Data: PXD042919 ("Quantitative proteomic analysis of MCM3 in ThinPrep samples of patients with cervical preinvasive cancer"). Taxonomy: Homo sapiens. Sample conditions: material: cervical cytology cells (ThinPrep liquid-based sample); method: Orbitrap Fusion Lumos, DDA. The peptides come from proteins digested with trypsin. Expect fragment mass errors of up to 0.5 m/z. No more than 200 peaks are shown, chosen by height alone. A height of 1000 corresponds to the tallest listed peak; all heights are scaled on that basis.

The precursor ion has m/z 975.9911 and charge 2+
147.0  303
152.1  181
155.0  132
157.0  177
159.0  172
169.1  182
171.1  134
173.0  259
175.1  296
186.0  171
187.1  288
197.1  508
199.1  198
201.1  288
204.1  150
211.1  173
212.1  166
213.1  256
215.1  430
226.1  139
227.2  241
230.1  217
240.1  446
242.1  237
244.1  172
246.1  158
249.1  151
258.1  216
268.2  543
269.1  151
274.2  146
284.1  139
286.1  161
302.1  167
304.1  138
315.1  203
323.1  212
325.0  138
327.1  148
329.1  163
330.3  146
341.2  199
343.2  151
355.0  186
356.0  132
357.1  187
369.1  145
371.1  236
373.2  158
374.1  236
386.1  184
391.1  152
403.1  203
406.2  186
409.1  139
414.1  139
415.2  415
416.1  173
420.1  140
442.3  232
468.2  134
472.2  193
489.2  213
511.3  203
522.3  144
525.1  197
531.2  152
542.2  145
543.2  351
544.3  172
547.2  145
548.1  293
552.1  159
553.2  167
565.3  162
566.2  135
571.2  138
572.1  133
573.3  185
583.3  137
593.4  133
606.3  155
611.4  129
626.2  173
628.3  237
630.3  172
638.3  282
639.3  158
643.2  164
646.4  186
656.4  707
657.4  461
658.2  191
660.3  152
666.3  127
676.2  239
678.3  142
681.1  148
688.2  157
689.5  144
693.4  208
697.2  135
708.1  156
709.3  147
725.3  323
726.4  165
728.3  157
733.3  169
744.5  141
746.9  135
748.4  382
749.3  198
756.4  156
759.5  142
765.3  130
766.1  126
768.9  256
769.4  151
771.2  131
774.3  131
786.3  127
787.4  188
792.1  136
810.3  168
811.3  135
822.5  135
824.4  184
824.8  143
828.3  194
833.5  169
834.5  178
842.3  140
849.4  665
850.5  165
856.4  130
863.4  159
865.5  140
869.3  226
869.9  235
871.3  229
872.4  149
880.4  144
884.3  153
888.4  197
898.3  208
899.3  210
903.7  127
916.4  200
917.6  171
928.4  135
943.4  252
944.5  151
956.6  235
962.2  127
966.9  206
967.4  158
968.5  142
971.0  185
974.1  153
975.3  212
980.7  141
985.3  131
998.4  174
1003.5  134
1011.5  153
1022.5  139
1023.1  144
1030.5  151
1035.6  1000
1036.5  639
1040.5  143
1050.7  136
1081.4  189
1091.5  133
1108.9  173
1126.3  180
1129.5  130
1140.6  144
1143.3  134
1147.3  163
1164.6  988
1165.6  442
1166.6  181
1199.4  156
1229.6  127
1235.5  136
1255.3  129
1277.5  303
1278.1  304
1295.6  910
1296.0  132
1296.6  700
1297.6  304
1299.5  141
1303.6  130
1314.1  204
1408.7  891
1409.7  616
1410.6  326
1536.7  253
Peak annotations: 1035.6 (y8); 1164.6 (y9); 1295.6 (y10); 1408.7 (y11); 656.4 (b6); 849.4 (y7); 1036.5 (y8+i); 1409.7 (y11+i); 268.2 (b3-H2O); 197.1 (b2-H2O); 1165.6 (y9+i); 215.1 (b2); 415.2 (b4); 748.4 (y6); 543.2 (b5); 175.1 (y1); 548.1 (y4); 187.1 (a2); 1536.7 (y12); 966.9 (prec-H2O^2); 916.4 (b8); 749.3 (y6+i); 787.4 (b7); 159.0 (Imm-W); 850.5 (y7+i); 286.1 (b3); 769.4 (b7-H2O); 420.1 (y3)
Match: LTAEKLMEWTSLQNMR (99%)
Mods: none
Elemental formula: C84H139N23O26S2
Explained intensity: 28%
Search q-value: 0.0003
Observed mass: 1949.968 Da
Order taken from the database: L1-T2, S11-L12, N14-M15